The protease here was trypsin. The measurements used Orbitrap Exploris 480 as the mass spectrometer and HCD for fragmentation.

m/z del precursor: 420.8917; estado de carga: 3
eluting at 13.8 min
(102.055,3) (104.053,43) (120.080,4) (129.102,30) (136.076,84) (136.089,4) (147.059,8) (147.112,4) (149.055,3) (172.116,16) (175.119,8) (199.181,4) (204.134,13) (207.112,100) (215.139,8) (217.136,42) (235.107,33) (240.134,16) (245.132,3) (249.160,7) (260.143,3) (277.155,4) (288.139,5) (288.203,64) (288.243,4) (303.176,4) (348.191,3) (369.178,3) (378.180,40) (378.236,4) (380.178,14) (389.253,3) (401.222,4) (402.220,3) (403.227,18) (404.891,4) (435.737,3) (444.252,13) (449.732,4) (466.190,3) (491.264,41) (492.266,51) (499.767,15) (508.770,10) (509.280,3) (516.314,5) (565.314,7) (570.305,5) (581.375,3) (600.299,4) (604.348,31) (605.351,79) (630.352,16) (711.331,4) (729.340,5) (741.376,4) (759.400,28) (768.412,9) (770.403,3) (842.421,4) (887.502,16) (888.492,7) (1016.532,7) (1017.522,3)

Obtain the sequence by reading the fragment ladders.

The neutral mass calculated from the precursor m/z 420.8917 and charge 3+ is 1259.653 Da.

The y series is read from the C-terminus and starts from water plus a proton (19.018):
y1 175.119: +156.101 = R
y2 288.203: +113.084 = L/I
y3 403.227: +115.024 = D
y4 516.314: +113.087 = L/I
y5 630.352: +114.038 = N
y6 759.400: +129.048 = E
y7 887.502: +128.102 = K
y8 1016.532: +129.030 = E
MH+ exceeds the last y ion by 244.13, corresponding to possibly F + P, or L/I + M

Together the steps give <gap 244.13>EKENLDLR, with each open stretch written as its mass. I and L are not distinguished.

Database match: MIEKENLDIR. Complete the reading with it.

Gap 244.13 -> MI (244.125)
The whole peptide comes to 1259.654 Da, against 1259.653 measured.

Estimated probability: 0.99
Ion assignments: 102.055 is immonium E, 104.053 is immonium M, 175.119 is y1, 217.136 is a2, 245.132 is b2, 288.203 is y2, 403.227 is y3, 435.737 is y7-17^2+, 444.252 is y7^2+, 499.767 is y8-18^2+, 508.770 is y8^2+, 516.314 is y4, 565.314 is y9^2+, 630.352 is y5, 759.400 is y6, 887.502 is y7, 1016.532 is y8